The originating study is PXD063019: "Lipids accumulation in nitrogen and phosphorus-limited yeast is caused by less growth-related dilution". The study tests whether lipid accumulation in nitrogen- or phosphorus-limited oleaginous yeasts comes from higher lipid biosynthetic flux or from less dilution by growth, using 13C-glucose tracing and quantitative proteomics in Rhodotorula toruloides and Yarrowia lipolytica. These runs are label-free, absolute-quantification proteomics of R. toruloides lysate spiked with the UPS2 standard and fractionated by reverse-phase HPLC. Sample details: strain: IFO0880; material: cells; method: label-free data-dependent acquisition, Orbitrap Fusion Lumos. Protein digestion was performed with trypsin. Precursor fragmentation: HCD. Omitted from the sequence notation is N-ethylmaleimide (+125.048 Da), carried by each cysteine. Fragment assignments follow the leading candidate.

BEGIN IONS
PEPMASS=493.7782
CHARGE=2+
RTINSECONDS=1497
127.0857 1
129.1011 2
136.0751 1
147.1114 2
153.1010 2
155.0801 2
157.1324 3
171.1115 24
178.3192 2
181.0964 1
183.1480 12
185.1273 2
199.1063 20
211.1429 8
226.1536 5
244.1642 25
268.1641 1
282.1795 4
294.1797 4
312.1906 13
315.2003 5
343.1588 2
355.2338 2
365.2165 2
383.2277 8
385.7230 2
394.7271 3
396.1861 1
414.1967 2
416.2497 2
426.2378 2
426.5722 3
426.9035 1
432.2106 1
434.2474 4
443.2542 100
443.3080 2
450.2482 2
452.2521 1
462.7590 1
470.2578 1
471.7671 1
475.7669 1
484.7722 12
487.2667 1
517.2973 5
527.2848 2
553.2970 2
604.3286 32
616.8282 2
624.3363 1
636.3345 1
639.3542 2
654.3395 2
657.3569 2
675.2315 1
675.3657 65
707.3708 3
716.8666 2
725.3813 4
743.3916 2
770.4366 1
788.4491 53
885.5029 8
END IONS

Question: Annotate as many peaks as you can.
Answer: 443.2542 y9^2, 675.3657 y7, 788.4491 y8, 604.3286 y6, 244.1642 y2, 171.1115 a2, 199.1063 b2, 312.1906 b3, 484.7722 parent-H2O^2, 183.1480 int PL-CO, 885.5029 y9, 211.1429 int PL, 383.2277 b4, 517.2973 y5, 226.1536 y2-H2O, 315.2003 y3, 282.1795 int PLA, 434.2474 y9-H2O^2, 294.1797 b3-H2O, 725.3813 b8-H2O, 394.7271 y8^2, 157.1324 int LA-CO, 416.2497 y4, 129.1011 y1-H2O, 147.1114 y1, 185.1273 int LA, 553.2970 b6-H2O, 657.3569 y7-H2O, 654.3395 b7-H2O, 355.2338 a4, 743.3916 b8, 385.7230 y8-H2O^2, 365.2165 b4-H2O, 470.2578 b5, 770.4366 y8-H2O, 181.0964 b2-H2O, 452.2521 b5-H2O

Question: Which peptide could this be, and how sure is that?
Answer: TPLASTTAPK
Probability: 0.99

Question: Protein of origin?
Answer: RHTO0S22e01134g1_1 (RHTO0S_22e01134g, A0A061BGC2, Rhodotorula toruloides), residues 1444 to 1453 (other genes whose proteins hold it: 1).

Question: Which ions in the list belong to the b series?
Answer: b2, b3, b4, b5 and b8.

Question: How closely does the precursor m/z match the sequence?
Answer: With a calculated m/z of 493.7795, the error comes to -2.6 ppm.